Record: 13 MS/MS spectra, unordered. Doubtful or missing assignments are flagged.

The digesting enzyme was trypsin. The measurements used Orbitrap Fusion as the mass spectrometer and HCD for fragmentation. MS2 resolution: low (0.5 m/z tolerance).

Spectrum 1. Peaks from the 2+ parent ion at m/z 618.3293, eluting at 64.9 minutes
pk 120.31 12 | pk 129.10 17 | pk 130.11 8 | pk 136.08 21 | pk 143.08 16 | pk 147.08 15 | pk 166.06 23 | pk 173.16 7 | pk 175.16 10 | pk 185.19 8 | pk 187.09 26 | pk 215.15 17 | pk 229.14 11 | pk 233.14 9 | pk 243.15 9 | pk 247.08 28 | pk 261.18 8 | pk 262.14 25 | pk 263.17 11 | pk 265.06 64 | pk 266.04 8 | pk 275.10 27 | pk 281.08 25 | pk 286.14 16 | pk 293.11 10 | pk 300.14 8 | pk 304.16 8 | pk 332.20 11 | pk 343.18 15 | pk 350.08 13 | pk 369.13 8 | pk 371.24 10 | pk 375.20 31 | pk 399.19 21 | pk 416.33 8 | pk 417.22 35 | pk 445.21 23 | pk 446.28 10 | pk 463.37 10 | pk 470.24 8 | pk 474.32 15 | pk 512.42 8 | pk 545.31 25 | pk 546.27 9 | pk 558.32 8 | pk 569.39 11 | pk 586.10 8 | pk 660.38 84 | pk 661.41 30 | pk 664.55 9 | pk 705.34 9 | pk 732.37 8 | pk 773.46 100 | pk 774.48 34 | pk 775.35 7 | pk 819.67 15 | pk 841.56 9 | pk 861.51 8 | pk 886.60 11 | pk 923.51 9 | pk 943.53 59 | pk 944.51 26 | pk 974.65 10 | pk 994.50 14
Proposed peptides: not identified

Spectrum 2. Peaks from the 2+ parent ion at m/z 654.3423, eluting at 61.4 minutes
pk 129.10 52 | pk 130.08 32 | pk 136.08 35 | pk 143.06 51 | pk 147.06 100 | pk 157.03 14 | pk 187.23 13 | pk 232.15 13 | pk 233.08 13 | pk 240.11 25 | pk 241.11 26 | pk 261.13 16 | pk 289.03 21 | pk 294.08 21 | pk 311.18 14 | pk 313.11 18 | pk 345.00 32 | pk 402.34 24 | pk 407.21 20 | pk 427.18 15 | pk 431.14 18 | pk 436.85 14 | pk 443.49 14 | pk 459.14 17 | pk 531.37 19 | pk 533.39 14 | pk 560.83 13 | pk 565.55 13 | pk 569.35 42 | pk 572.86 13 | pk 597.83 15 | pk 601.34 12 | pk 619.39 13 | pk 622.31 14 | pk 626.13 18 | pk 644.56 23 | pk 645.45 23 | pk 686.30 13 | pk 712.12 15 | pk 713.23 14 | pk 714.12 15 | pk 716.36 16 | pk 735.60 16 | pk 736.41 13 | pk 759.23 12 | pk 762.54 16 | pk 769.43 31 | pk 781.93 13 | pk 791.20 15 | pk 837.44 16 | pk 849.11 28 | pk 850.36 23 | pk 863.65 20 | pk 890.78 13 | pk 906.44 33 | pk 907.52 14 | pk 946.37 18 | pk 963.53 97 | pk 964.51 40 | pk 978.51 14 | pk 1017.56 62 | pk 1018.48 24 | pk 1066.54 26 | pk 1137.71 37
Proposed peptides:
1) GLC[+71.0371]GGLNTNLFK (favoured)
Fragment annotation: 147.06 y1, 963.53 y9, 129.10 y1-H2O, 143.06 a2, 569.35 y10++, 964.51 y9 isotope, 1137.71 y10, 906.44 y8, 345.00 b3, 402.34 b4, 294.08 y2, 407.21 y3, 431.14 a5, 459.14 b5, 907.52 y8 isotope, 622.31 y5, 686.30 b7

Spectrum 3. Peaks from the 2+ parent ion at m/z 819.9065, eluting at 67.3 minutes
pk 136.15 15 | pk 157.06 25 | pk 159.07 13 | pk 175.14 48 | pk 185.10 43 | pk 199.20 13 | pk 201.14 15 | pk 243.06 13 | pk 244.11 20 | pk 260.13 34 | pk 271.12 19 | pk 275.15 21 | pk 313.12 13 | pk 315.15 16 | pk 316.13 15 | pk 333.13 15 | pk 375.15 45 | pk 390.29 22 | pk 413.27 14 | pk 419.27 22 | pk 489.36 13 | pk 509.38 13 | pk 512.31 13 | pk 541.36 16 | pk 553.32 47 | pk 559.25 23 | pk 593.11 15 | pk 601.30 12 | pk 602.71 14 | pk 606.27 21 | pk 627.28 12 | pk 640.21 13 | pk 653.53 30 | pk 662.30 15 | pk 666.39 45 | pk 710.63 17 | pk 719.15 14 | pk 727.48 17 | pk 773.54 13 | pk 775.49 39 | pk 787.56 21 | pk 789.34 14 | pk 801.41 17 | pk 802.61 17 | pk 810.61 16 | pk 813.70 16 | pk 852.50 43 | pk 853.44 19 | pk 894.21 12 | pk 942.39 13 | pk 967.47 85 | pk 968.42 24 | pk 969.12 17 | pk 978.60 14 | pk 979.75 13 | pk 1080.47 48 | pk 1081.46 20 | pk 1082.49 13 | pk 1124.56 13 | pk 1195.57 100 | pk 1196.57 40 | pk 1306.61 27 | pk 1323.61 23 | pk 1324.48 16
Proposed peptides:
1) LAMQDIDSVIYDGAK (secure)
Fragment annotation: 1195.57 y11, 967.47 y9, 1080.47 y10, 553.32 y5, 666.39 y6, 185.10 b2, 852.50 y8, 1196.57 y11 isotope, 1306.61 y12-NH3, 157.06 a2, 968.42 y9 isotope, 1323.61 y12, 559.25 b5, 390.29 y4, 275.15 y3, 1081.46 y10 isotope, 853.44 y8 isotope, 1324.48 y12 isotope, 136.15 imm(Y), 201.14 y2-NH3, 316.13 b3, 662.30 y12++

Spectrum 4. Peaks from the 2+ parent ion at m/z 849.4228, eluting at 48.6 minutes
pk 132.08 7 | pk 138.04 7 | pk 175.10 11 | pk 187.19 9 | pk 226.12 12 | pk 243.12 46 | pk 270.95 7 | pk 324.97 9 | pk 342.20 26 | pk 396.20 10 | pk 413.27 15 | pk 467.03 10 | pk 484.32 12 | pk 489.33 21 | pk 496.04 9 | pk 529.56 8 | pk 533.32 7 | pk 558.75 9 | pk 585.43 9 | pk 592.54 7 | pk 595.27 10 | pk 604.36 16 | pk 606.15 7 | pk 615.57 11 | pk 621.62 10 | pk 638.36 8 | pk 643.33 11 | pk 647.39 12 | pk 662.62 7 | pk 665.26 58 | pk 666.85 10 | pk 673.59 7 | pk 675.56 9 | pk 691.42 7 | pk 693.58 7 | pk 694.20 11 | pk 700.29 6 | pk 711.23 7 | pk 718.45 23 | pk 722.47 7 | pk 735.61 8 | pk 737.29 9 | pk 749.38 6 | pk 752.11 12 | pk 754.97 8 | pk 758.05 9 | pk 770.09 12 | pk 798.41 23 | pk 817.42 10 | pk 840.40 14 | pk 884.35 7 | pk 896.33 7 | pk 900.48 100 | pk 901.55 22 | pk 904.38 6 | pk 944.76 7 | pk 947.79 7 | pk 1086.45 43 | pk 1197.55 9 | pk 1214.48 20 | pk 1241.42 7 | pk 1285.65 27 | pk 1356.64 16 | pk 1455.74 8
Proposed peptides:
1) NQVAAQWPQAN[+0.9840]GSLGR (secure)
Fragment annotation: 900.48 y9, 243.12 b2, 1086.45 y10, 1285.65 y12, 342.20 b3, 798.41 b7, 901.55 y9 isotope, 489.33 y5, 1214.48 y11, 1356.64 y13, 604.36 y6, 413.27 b4, 840.40 parent-H2O++, 484.32 b5, 226.12 b2-NH3, 643.33 y12++, 175.10 y1, 595.27 b6-NH3, 396.20 b4-NH3, 1197.55 y11-NH3, 1455.74 y14

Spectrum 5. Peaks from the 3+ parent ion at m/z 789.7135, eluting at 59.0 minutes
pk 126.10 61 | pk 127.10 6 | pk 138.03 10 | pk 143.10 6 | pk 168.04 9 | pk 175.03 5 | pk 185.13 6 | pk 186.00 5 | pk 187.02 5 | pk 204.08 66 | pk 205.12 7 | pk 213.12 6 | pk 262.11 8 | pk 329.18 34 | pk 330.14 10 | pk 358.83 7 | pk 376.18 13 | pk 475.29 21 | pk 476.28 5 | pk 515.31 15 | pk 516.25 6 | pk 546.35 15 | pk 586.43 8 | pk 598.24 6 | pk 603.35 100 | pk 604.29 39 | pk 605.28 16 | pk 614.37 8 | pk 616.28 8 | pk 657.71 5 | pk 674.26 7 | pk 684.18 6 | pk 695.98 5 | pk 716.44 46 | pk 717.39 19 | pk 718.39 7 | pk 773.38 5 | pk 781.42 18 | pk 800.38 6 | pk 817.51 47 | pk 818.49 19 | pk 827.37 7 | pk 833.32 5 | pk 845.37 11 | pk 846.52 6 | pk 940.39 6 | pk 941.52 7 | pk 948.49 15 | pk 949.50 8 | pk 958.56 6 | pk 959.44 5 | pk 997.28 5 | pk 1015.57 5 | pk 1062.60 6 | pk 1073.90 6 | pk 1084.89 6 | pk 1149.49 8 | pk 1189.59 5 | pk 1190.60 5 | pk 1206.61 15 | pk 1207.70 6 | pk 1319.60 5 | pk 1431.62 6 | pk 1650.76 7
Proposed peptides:
1) ALLTGDGGRMVVTC[+57.0215]MEQAGGWR with an M+2 precursor (outside chance)
2) VIDDMRSYLLN[+0.9840]DKEGEPGEGK with an M+1 precursor (outside chance)
Fragment annotation for the first candidate: 716.44 b14++, 475.29 y4, 546.35 y5, 168.04 b2-NH3, 674.26 y6, 598.24 y10++, 1431.62 b14, 185.13 b2, 175.03 y1, 476.28 y4 isotope

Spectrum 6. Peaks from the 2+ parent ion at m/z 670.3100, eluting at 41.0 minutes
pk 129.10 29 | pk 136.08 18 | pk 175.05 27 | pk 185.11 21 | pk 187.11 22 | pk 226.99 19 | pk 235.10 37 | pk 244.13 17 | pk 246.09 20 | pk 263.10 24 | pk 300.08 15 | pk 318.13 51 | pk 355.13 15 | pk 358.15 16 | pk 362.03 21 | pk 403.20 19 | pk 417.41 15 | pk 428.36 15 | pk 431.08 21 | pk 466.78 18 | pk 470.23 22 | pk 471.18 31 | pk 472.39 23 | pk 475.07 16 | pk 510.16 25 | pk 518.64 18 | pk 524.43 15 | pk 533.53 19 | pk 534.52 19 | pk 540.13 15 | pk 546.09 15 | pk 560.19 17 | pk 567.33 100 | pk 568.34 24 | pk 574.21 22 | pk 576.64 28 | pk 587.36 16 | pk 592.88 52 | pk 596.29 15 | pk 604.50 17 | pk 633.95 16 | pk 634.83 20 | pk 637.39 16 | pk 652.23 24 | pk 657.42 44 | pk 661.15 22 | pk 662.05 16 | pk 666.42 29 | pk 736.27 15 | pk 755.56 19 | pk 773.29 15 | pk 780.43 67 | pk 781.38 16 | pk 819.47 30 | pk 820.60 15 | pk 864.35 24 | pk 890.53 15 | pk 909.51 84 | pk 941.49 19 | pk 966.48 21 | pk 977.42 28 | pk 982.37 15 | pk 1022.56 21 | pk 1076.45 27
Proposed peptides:
1) N[+0.9840]SDLENVGYTAR (secure)
Fragment annotation: 567.33 y5, 909.51 y8, 780.43 y7, 318.13 b3, 666.42 y6, 175.05 a2 or y1, 1076.45 b10-H2O, 510.16 y4, 568.34 y5 isotope, 1022.56 y9, 431.08 b4, 185.11 b2-H2O, 246.09 y2, 403.20 a4, 136.08 imm(Y), 560.19 b5, 781.38 y7 isotope, 300.08 b3-H2O, 773.29 b7

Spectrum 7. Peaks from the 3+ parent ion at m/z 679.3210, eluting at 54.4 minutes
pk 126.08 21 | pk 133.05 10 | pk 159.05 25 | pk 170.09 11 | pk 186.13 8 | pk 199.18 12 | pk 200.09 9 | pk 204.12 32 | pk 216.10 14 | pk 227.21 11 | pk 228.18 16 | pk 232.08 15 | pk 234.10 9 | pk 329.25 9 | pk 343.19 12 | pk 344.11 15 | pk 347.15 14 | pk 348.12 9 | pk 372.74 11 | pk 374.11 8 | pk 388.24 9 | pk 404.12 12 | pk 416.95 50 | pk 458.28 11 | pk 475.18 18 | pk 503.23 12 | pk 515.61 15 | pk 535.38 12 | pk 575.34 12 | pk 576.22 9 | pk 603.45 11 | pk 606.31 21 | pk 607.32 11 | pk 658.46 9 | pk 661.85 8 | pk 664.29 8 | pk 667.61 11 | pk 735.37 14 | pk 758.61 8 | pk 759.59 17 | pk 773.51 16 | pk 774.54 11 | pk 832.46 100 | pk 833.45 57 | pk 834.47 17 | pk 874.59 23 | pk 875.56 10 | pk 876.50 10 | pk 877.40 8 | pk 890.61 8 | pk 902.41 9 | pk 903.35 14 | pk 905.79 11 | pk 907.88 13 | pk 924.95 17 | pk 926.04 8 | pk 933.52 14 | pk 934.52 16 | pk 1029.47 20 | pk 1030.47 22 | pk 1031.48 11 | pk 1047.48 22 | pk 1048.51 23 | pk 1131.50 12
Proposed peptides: no peptide assigned

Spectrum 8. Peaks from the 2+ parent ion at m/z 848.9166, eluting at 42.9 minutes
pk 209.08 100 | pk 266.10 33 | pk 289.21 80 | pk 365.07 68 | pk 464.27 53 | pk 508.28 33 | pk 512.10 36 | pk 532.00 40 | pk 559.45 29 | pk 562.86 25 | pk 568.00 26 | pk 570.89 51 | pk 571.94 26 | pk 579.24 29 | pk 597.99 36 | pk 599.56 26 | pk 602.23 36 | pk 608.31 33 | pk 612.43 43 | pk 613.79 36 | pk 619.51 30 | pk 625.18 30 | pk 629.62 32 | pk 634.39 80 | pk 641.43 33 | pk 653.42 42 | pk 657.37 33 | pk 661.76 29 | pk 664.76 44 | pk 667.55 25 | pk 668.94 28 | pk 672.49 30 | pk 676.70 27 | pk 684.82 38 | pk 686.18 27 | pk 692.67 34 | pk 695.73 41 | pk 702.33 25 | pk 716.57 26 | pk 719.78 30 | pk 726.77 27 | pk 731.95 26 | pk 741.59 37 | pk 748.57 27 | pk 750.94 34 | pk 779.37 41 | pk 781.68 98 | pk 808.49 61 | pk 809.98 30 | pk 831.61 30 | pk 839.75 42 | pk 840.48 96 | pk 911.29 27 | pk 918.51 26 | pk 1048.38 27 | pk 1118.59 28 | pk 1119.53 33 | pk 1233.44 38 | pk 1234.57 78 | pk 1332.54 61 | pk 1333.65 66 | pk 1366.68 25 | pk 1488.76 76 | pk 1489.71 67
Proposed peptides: no peptide assigned

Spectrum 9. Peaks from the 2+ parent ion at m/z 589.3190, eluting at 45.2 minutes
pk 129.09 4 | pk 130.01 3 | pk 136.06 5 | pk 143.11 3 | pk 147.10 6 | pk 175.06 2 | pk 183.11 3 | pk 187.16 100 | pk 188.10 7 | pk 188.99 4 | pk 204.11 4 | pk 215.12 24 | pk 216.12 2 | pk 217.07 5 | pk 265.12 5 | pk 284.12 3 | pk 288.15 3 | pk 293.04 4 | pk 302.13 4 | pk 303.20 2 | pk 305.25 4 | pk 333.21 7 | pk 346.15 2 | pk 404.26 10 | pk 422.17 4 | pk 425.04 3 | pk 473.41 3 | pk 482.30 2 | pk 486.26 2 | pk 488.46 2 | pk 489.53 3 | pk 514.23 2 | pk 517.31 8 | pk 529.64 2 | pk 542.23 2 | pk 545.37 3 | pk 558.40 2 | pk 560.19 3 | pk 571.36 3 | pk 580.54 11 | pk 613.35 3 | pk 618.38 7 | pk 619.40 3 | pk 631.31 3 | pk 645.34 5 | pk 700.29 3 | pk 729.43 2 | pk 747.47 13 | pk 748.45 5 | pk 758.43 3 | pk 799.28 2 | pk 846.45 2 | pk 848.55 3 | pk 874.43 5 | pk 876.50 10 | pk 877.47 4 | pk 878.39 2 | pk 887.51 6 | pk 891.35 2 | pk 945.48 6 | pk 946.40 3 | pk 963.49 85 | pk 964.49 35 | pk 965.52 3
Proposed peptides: no confident match

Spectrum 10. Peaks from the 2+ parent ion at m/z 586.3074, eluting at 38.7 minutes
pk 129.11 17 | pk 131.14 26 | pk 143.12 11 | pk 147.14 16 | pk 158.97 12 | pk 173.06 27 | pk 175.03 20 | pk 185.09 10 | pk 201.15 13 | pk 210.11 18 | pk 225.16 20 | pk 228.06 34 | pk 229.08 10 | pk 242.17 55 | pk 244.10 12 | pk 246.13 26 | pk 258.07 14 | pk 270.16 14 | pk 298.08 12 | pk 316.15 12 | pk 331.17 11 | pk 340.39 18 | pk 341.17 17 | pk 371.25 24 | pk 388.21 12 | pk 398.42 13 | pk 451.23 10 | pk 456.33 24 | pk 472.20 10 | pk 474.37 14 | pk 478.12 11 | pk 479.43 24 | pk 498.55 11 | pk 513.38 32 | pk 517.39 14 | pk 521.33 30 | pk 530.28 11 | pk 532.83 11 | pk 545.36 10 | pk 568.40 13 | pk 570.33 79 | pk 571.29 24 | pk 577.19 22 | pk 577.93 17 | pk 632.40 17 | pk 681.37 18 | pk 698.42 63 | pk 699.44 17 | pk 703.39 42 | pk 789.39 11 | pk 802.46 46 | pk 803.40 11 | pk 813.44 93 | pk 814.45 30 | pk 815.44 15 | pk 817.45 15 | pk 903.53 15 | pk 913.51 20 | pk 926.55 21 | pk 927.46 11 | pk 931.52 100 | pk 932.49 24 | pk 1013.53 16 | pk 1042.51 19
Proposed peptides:
1) ASSLDQGGPLAR (secure)
Fragment annotation: 813.44 y8, 570.33 y6, 698.42 y7, 228.06 b3-H2O or y2-H2O, 513.38 y5, 814.45 y8 isotope, 246.13 b3 or y2, 131.14 a2, 456.33 y4, 571.29 y6 isotope, 577.19 parent-H2O++, 926.55 y9, 175.03 y1, 681.37 y7-NH3, 699.44 y7 isotope, 1013.53 y10, 474.37 b5, 158.97 b2, 331.17 a4, 927.46 y9 isotope

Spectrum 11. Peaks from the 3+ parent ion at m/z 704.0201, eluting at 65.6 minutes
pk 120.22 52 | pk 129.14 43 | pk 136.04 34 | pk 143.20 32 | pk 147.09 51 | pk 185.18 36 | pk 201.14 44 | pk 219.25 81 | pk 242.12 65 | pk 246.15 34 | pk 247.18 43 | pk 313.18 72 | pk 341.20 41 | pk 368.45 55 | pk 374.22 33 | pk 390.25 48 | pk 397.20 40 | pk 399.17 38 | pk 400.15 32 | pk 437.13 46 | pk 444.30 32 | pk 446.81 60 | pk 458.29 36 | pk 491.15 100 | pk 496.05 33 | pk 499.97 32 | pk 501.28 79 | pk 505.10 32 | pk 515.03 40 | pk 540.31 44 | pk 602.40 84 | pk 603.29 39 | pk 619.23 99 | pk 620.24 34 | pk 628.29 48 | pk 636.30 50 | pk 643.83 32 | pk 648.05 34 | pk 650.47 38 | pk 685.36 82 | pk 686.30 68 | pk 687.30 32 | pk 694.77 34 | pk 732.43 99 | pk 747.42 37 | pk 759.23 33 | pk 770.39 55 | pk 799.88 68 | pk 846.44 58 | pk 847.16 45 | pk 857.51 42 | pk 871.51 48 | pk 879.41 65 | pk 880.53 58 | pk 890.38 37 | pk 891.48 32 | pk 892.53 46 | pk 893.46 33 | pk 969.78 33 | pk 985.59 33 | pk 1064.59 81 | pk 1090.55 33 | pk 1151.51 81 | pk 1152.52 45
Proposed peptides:
1) VFAEN[+0.9840]GINISGQFLQTNEK (favoured)
2) VFAENGIN[+0.9840]ISGQFLQTNEK (outside chance)
Same sequence; the site is what is uncertain.
Fragment annotation for the first candidate: 491.15 y4, 732.43 y6, 619.23 y5 or b6, 219.25 a2, 1151.51 y10, 1064.59 y9, 879.41 y7, 846.44 b8, 120.22 imm(F), 147.09 y1, 390.25 y3, 1152.52 y10 isotope, 247.18 b2

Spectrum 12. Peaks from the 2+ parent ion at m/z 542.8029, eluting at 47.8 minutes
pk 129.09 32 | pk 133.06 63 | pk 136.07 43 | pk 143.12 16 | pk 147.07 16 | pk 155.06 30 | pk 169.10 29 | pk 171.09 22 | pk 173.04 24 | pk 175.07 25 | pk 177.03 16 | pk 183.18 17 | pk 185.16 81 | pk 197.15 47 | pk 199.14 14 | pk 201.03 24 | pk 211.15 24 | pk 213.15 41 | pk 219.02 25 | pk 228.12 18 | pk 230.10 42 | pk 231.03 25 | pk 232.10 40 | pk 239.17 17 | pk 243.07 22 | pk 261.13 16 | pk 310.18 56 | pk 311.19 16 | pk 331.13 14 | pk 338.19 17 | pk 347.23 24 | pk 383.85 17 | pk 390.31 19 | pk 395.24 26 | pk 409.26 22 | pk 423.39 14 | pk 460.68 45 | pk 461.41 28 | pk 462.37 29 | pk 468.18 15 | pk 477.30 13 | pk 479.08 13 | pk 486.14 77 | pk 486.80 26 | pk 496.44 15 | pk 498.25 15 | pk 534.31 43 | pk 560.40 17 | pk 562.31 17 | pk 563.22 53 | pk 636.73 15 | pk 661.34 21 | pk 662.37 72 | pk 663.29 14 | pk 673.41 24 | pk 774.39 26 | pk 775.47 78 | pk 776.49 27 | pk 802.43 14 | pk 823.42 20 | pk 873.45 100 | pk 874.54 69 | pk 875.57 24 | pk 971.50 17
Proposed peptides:
1) LPVIVTN[+0.9840]DGR (probable)
Fragment annotation: 775.47 y7, 662.37 y6, 874.54 y8, 310.18 b3, 563.22 y5, 232.10 y2, 462.37 y4, 776.49 y7 isotope, 175.07 y1, 211.15 b2, 347.23 y3, 875.57 y8 isotope, 183.18 a2, 971.50 y9, 423.39 b4, 663.29 y6 isotope

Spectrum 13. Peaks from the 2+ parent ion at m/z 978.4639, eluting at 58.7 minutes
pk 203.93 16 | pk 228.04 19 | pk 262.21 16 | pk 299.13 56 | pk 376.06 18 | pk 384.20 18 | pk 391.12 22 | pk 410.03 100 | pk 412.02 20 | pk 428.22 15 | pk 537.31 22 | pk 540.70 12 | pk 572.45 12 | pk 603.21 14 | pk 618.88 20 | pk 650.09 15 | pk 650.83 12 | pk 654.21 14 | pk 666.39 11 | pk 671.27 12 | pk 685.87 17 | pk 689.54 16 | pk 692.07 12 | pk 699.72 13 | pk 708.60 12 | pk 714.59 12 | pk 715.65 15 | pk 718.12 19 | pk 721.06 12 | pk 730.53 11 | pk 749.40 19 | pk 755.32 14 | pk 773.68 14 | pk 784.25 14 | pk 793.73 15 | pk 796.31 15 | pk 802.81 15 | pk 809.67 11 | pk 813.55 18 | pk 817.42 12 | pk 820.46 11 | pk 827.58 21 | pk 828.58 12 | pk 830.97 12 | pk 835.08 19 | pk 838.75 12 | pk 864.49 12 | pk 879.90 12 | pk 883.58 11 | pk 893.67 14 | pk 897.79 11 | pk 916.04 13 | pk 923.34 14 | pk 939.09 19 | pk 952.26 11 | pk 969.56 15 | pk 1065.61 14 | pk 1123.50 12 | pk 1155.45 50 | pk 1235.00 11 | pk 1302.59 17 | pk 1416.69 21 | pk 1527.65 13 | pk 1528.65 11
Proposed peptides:
1) LNAIQNFGSM[+15.9949]DVLC[+71.0371]TDK (favoured)
Fragment annotation: 299.13 b3, 1155.45 y10, 537.31 y4, 1416.69 y12, 749.40 y6, 228.04 b2, 384.20 a4, 1302.59 y11, 262.21 y2, 969.56 parent-H2O++, 650.09 y5, 654.21 b6, 1527.65 y13-NH3, 864.49 y7, 1528.65 y13-NH3 isotope